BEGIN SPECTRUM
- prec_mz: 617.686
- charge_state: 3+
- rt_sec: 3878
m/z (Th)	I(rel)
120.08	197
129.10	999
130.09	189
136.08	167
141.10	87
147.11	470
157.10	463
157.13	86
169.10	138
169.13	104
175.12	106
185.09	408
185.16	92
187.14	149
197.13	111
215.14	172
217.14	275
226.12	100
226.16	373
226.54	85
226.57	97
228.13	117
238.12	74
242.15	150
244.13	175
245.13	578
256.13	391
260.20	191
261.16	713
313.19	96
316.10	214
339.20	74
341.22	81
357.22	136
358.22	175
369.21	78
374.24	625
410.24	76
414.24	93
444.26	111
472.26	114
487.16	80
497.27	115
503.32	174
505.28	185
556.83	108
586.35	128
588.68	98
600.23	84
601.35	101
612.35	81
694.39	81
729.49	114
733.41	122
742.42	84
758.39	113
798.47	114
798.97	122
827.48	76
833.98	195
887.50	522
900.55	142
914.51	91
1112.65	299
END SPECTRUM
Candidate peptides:
- SPALQLEPKPSQIAMLK: high
Modifications: none
Elemental formula: C83H143N21O24S
Backbone bonds with an ion: 9 of 16
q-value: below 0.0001
From protein: Lysophospholipase (Ferpe_0057, H9U9M6)
Organism: Fervidobacterium pennivorans
Ion assignments:
ion	m/z
y1-H2O	129.10
y1-NH3	130.09
y1	147.11
a2	157.10
b2	185.09
a3	228.13
b3-H2O	238.12
b3	256.13
y2	260.20
ALQ internal	313.19
a4	341.22
b4	369.21
PALQ internal	410.24
y8++	444.26
b5	497.27
y10++	556.83
y16+++	588.68
y11-H2O++	612.35
y13-NH3++	733.41
y14++	798.47
y14++ 13C	798.97
y15++	833.98
y8	887.50
y10	1112.65

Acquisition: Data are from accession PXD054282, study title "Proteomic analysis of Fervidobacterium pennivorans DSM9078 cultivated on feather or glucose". Sample organism: Fervidobacterium pennivorans DSM 9078. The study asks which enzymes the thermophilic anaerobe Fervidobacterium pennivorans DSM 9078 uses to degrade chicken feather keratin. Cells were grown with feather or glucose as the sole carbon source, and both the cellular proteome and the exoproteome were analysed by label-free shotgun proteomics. Sample conditions: strain: DSM 9078; genome: CP003260. The protease here was trypsin. Spectrometer: Orbitrap Exploris 480.